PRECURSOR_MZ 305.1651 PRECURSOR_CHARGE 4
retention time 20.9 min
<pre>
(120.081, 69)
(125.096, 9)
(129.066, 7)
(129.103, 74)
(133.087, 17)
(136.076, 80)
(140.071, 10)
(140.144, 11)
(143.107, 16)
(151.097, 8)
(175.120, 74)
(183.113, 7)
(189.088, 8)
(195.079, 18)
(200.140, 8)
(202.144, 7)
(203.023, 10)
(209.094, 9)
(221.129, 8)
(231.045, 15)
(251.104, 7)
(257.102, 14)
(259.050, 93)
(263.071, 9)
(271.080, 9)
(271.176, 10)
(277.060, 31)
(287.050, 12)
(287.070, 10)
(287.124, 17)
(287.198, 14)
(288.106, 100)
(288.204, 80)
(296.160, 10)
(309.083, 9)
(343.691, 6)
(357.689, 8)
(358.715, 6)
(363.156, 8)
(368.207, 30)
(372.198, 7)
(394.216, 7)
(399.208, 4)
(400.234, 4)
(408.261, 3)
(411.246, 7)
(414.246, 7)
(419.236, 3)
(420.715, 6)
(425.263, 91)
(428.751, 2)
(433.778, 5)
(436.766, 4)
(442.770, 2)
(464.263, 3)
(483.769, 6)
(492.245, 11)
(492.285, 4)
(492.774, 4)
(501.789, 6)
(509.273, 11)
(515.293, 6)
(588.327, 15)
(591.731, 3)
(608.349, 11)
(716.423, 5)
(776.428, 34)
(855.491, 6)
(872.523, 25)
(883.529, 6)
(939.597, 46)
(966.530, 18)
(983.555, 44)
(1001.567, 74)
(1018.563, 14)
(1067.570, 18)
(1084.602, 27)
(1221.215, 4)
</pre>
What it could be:
1. DTERKYHLR 99%
PTMs: none
Calculated monoisotopic mass: 1216.6313 Da
Error: +0.0 ppm
Organism: Homo sapiens
Observed mass: 1216.631 Da
Marked peaks:
* 175.120 = y1
* 288.204 = y2
* 425.263 = y3
* 588.327 = y4
* 716.423 = y5
* 358.715 = y5++
* 872.523 = y6
* 436.766 = y6++
* 1001.567 = y7
* 368.207 = y8+++
* 271.176 = y2-NH3
* 855.491 = y6-NH3
* 983.555 = y7-H2O
* 492.285 = y7-H2O++
* 492.774 = y7-NH3++
* 1084.602 = y8-H2O
* 189.088 = a2
* 414.246 = ERK internal
* 515.293 = TERK internal
* 136.076 = imm(Y)

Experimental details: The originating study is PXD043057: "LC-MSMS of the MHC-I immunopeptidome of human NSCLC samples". The biological material was derived from Homo sapiens. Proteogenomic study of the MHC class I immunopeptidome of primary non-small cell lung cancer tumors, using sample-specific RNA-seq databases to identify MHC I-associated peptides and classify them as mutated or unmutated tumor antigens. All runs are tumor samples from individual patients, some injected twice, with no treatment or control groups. The sample: material: lung tumor tissue; clinical group: non-small cell lung carcinoma; extract: MHC class I immunoprecipitation (W6/32), eluted peptides. No enzymatic digestion preceded the measurement of these peptides. The spectra were recorded on orbitrap.